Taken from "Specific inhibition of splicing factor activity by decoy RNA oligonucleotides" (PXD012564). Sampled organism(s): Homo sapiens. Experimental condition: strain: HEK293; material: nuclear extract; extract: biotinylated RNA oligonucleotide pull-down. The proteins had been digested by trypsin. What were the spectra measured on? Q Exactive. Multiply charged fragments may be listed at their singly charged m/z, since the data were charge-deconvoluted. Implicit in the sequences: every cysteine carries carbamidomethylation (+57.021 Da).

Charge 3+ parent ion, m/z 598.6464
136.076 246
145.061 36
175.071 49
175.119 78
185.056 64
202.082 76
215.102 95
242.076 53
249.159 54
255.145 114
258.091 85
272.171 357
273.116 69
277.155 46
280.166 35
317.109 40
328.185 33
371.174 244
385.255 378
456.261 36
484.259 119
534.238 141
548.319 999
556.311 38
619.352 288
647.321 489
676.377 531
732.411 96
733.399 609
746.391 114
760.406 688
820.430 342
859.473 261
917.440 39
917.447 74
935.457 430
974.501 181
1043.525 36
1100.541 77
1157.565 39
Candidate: LPCIYLVDSGGAYLPR
P(correct): 0.99
Modified residues: only the fixed ones | Chemical formula: C82H128N20O23S | Calculated mass: 1792.9182 Da | Precursor mass error: -0.5 ppm | Share of listed intensity explained: 96% | Backbone bonds with an ion: 13 of 15 | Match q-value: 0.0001 | Protein match: Methylcrotonoyl-CoA carboxylase beta chain, mitochondrial (MCCC2, Q9HCC0) | Position in protein: 165-180 | Neutral mass: 1792.917 Da | Order not shown by the fragments: L1-C3
Fragment assignments: y4+ 548.319 | b6+ 760.406 | y7+ 733.399 | y6+ 676.377 | b5+ 647.321 | y9+ 935.457 | y3+ 385.255 | y2+ 272.171 | y8+ 820.430 | y5+ 619.352 | b7+ 859.473 | immonium Y 136.076 | b3+ 371.174 | b8+ 974.501 | internal-PCIY 534.238 | b4+ 484.259 | y2-NH3+ 255.145 | internal-PCIYLV 746.391 | a6+ 732.411 | internal-VD 215.102 | internal-PC 258.091 | y1+ 175.119 | b10-H2O+ 1100.541 | internal-SGG 202.082 | y9-H2O+ 917.447 | internal-IY-CO 249.159 | internal-IY 277.155 | internal-DSGG 317.109 | b11-H2O+ 1157.565 | b9-H2O+ 1043.525 | a4+ 456.261 | internal-SG 145.061 | internal-LVD 328.185